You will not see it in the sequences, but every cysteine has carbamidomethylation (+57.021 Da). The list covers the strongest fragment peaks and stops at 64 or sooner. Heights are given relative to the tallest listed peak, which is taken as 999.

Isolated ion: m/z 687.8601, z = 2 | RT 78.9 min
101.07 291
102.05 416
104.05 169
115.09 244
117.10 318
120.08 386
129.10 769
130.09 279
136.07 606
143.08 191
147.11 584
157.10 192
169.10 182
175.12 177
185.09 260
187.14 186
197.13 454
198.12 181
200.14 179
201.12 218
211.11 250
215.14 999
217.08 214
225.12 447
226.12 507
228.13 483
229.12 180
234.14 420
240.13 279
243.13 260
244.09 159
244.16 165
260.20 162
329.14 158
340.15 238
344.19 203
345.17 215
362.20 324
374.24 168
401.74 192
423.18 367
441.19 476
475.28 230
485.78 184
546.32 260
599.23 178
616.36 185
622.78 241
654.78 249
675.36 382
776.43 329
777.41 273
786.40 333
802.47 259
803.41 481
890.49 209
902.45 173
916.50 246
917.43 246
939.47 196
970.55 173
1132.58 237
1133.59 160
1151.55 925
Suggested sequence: ELDTIQEAIQSK (confidence 0.99)
PTMs: none | Calculated monoisotopic mass: 1373.7038 Da | Precursor mass error: +1.3 ppm | Share of listed intensity explained: 43% | Cleavages seen: 9 of 11 | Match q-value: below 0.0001 | Organism: Sparus aurata | Observed mass: 1373.706 Da
Matched peaks: 147.11 -> y1, 234.14 -> y2, 362.20 -> y3, 475.28 -> y4, 546.32 -> y5, 675.36 -> y6, 803.41 -> y7, 916.50 -> y8, 1132.58 -> y10, 243.13 -> b2, 129.10 -> y1-H2O, 130.09 -> y1-NH3, 344.19 -> y3-H2O, 345.17 -> y3-NH3, 786.40 -> y7-NH3, 225.12 -> b2-H2O, 340.15 -> b3-H2O, 441.19 -> b4-H2O, 102.05 -> a1, 215.14 -> a2, 329.14 -> internal-QEA, 101.07 -> imm(Q)

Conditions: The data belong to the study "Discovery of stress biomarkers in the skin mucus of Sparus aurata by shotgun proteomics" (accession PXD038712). Species sampled: Sparus aurata. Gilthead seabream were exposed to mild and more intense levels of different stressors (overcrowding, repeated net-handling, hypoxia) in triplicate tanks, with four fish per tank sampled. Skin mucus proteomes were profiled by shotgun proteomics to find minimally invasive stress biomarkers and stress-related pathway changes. The sample: material: skin mucus; treatment: repeated net-handling. Enzymatic digestion was performed using trypsin. The mass spectrometer was Q Exactive.